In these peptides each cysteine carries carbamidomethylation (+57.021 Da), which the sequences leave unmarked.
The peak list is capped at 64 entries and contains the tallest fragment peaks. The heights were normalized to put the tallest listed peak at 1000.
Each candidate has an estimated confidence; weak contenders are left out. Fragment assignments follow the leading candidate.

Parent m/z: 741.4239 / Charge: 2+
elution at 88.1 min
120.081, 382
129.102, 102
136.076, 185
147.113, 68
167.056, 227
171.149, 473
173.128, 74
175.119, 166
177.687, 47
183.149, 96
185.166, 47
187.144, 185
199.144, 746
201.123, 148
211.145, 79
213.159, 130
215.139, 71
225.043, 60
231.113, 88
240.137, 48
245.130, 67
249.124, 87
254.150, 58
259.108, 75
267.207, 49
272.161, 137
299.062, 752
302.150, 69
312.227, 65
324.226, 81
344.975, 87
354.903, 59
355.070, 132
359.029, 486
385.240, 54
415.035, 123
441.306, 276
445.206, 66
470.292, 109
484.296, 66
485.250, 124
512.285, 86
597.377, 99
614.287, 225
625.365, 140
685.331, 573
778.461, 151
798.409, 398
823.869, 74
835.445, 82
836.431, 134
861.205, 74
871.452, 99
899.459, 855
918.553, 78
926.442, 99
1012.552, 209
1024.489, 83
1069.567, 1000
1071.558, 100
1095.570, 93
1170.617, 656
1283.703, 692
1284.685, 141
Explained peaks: [(1069.567, "y9"), (899.459, "y7"), (199.144, "b2"), (1283.703, "y11"), (1170.617, "y10"), (685.331, "y5"), (171.149, "a2"), (798.409, "y6"), (120.081, "imm(F)"), (614.287, "y4"), (1012.552, "y8"), (136.076, "imm(Y)"), (187.144, "internal-LT-CO"), (175.119, "y1"), (272.161, "internal-LTG"), (213.159, "internal-VL"), (485.250, "y3"), (470.292, "b5"), (215.139, "internal-LT"), (312.227, "b3"), (254.150, "internal-LTG-H2O"), (185.166, "internal-VL-CO")]
Best hit: VVLTGLTIAEYFR (prob. 0.99)
Formula: C70H112N16O19 | Calculated mass: 1480.8290 Da | Precursor error: +2.9 ppm | Bonds covered: 10 of 12 | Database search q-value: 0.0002 | Organism: Drosophila melanogaster

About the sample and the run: Species: Drosophila melanogaster. Conditions of this sample: strain: w1118; material: sperm from seminal vesicles; time: 7 days old; medium: cornmeal medium. The sample was digested using trypsin. Acquired on Q Exactive.